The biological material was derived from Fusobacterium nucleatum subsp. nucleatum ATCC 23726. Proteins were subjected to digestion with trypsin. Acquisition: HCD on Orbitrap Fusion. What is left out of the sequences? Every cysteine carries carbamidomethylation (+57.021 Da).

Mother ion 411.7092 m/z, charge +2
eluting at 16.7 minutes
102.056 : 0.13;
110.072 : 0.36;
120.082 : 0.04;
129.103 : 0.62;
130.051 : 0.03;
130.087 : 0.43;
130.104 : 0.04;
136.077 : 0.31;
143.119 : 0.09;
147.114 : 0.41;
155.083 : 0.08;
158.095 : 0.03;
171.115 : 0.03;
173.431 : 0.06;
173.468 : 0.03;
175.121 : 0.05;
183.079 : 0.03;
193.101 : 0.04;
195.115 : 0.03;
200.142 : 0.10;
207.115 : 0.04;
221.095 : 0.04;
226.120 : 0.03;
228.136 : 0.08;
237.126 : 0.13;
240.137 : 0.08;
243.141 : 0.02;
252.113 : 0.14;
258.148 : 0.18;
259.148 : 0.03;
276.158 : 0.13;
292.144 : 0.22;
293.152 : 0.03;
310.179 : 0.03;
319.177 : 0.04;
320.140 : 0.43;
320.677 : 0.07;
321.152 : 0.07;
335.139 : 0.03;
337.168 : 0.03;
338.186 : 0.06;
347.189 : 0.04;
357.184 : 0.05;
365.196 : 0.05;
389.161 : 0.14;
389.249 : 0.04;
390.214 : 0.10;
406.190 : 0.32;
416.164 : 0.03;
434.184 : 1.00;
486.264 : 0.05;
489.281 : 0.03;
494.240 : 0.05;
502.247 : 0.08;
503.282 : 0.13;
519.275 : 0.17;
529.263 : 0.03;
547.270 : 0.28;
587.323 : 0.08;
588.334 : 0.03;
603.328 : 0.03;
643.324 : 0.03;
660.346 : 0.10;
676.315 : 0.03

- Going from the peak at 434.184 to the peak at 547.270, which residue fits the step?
  A difference of 113.086 is observed; it matches leucine or isoleucine (L/I), residue mass 113.084.

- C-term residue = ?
  Lysine [K].

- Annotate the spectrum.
    434.184 b4
  129.103 y1-H2O
  320.140 b3
  130.087 y1-NH3
  147.114 y1
  110.072 Imm-H
  406.190 a4
  547.270 b5
  292.144 a3
  258.148 y2-H2O
  519.275 a5
  252.113 internal-HN
  102.056 Imm-E
  276.158 y2
  503.282 y4
  200.142 internal-NL-CO
  228.136 internal-NL
  155.083 a2
  320.677 y5++
  486.264 y4-NH3
  365.196 internal-HNL
  494.240 internal-HNLE
  357.184 internal-NLE
  347.189 y6-H2O++
  389.249 y3
  676.315 b6
  183.079 b2
  529.263 b5-H2O
  243.141 y4-H2O++

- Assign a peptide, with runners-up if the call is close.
  (pyro)-QAHNLEK
Probability correct: 95%
Lower-ranked matches: none
Probably co-isolated: YGNVAGSR [z=2] - y1 175.121, b2 221.095, y3 319.177, b3 335.139, y4 390.214, y5 489.281, y6 603.328, y7 660.346